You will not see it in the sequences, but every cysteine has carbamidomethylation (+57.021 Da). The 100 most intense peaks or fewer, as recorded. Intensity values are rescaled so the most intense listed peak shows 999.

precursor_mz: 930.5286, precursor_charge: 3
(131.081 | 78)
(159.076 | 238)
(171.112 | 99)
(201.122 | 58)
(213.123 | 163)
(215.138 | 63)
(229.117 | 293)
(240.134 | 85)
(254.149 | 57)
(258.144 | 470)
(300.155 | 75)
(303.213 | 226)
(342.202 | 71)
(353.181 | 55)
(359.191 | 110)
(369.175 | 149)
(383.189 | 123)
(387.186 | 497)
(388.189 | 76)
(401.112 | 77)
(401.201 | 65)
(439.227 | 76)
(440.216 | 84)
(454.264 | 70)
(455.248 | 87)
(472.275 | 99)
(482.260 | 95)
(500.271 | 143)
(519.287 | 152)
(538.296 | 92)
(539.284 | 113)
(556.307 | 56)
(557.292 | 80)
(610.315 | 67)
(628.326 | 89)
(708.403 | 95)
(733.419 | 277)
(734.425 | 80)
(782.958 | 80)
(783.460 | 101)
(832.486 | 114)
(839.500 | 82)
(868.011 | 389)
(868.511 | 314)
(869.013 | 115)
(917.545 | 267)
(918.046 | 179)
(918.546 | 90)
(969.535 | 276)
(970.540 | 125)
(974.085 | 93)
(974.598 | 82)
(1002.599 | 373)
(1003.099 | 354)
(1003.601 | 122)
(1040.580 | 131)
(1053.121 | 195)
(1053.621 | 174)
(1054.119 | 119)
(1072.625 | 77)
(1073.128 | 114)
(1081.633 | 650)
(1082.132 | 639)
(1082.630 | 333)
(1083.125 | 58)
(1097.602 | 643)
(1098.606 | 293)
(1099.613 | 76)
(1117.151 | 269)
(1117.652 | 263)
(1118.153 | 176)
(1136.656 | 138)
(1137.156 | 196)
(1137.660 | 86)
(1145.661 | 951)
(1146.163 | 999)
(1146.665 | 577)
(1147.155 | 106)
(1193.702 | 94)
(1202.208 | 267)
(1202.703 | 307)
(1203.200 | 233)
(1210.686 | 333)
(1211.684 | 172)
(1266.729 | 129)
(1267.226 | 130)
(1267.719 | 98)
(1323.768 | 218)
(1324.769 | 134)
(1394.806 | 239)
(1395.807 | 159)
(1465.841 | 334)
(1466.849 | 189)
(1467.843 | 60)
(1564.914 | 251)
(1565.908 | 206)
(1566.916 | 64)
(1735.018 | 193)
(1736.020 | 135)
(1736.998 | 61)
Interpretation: SAVELGAGTGLVGIVAALLGAHVTITDRK
Reliability: 99%
Close rivals: none
Modified residues: none | Formula: C123H213N35O38 | Error: -6.1 ppm | Explained intensity: 93% | Cleavages seen: 24 of 28 | From protein: Protein N-lysine methyltransferase METTL21A (METTL21A, Q8WXB1) | Protein's organism: Homo sapiens | Measured neutral mass: 2788.564 Da | Residues the ladder does not order: S1-A2, T24-I25, T26-D27, R28-K29
Labelled peaks:
a2 131.08
b2 159.08
internal AV 171.11
internal VT 201.12
internal TI 215.14
internal VE 229.12
b3-H2O 240.13
b3 258.14
internal AVE 300.16
y2 303.21
internal VEL 342.20
a4 359.19
b4-H2O 369.18
b4 387.19
b4 M+1 388.19
a5 472.28
b5-H2O 482.26
b5 500.27
y4 519.29
b6-H2O 539.28
b6 557.29
b7-H2O 610.32
b7 628.33
y6 733.42
y6 M+1 734.43
y15++ 782.96
y15++ M+1 783.46
y7 832.49
y16++ 839.50
y17++ 868.01
y17++ M+1 868.51
y17++ M+2 869.01
y18++ 917.55
y18++ M+1 918.05
y18++ M+2 918.55
y8 969.54
y8 M+1 970.54
y19++ 974.09
y20++ 1002.60
y20++ M+1 1003.10
y20++ M+2 1003.60
y9 1040.58
y21++ 1053.12
y21++ M+1 1053.62
y21++ M+2 1054.12
y22-H2O++ 1072.63
y22-NH3++ 1073.13
y22++ 1081.63
y22++ M+1 1082.13
y22++ M+2 1082.63
y22++ M+3 1083.13
y10 1097.60
y10 M+1 1098.61
y10 M+2 1099.61
y23++ 1117.15
y23++ M+1 1117.65
y23++ M+2 1118.15
y24-H2O++ 1136.66
y24-H2O++ M+1 1137.16
y24-H2O++ M+2 1137.66
y24++ 1145.66
y24++ M+1 1146.16
y24++ M+2 1146.67
y25++ 1202.21
y25++ M+1 1202.70
y25++ M+2 1203.20
y11 1210.69
y11 M+1 1211.68
y26++ 1266.73
y26++ M+1 1267.23
y26++ M+2 1267.72
y12 1323.77
y12 M+1 1324.77
y13 1394.81
y13 M+1 1395.81
y14 1465.84
y14 M+1 1466.85
y14 M+2 1467.84
y15 1564.91
y15 M+1 1565.91
y15 M+2 1566.92
y17 1735.02
y17 M+1 1736.02

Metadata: Organism(s): Homo sapiens. The proteins had been digested by trypsin. Fragmented by HCD.